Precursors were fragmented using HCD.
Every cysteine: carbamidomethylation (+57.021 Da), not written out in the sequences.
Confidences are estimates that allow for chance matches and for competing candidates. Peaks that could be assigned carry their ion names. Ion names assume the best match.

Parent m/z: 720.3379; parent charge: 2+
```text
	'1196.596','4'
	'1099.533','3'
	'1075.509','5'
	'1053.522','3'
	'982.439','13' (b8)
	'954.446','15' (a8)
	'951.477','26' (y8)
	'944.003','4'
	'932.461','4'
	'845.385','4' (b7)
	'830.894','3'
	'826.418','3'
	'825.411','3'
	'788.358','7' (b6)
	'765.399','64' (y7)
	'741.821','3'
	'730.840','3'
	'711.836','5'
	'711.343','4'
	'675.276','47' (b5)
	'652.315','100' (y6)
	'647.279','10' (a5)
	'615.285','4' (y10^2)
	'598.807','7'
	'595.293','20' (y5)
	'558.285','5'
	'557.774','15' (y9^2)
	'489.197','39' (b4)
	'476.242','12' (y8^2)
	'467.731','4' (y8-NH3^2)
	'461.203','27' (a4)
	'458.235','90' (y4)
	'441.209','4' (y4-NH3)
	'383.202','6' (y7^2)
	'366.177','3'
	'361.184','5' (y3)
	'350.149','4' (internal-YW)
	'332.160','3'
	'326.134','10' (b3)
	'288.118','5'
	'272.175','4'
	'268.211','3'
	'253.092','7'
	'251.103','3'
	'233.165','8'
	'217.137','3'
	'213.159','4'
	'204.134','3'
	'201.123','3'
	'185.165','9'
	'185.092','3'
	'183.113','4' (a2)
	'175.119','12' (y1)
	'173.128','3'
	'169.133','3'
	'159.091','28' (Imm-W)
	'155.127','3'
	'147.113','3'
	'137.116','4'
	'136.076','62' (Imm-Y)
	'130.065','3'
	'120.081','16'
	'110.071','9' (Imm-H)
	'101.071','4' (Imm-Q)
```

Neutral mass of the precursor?
1438.661 Da, obtained as 2 × (m/z − 1.00728).

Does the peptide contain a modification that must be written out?
Yes. Modification(s): cyclisation to pyroglutamate on the N-terminus.

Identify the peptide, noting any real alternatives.
(pyro)-QVDYWLGHPGER
ID confidence: high

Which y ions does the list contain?
y1, y3, y4, y5, y6, y7, y8, y9 and y10.

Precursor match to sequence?
A theoretical m/z of 720.3388 puts the error at -1.2 ppm.

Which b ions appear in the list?
b3, b4, b5, b6, b7 and b8.